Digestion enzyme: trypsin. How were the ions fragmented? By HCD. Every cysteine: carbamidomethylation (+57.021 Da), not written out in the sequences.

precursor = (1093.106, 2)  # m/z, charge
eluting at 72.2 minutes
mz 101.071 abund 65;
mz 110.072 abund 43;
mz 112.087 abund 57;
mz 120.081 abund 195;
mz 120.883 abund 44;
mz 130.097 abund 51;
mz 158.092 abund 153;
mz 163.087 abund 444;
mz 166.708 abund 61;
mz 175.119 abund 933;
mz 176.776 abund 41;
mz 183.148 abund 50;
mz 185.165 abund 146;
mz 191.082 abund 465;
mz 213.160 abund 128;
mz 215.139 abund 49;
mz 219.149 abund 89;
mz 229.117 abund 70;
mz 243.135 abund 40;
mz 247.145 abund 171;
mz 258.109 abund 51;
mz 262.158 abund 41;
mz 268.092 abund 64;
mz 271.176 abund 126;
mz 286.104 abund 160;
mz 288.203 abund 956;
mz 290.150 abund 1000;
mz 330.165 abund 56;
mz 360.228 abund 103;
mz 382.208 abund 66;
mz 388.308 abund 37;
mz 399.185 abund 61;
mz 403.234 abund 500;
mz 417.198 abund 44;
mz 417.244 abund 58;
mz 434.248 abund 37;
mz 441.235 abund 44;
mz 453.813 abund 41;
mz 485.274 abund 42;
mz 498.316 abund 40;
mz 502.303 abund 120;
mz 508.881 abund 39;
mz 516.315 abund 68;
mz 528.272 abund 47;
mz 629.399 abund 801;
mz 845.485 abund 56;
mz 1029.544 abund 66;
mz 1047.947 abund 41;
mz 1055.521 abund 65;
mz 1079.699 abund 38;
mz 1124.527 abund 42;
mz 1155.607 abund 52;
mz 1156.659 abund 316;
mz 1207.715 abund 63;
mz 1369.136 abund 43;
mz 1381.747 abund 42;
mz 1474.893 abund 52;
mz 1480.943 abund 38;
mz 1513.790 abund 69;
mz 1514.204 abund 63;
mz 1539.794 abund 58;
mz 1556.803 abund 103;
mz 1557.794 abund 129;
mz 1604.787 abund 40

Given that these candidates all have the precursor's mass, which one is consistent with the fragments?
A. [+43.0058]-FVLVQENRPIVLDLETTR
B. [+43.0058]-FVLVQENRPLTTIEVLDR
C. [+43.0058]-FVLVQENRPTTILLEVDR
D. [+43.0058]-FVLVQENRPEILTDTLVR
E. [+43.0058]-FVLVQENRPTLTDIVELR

E, peptide [+43.0058]-FVLVQENRPTLTDIVELR.

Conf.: almost certain
Peak identities:
y_1+	175.119
y_2+	288.203
y_3+	417.244
y_4+	516.315
y_5+	629.399
y_10+	1156.659
b_1+	191.082
b_2+	290.150
b_3+	403.234
b_4+	502.303
b_8+	1029.544
b_13+	1556.803
y_1-NH3+	158.092
y_2-NH3+	271.176
b_13-NH3+	1539.794
a_1+	163.087
a_2+	262.158
VL-CO internal	185.165
VL internal	213.160
TL internal	215.139
DI internal	229.117
EL internal	243.135
QE internal	258.109
LTD internal	330.165
Imm-Q	101.071
Imm-R-NH3	112.087
Imm-F	120.081
b_13+ isotope	1557.794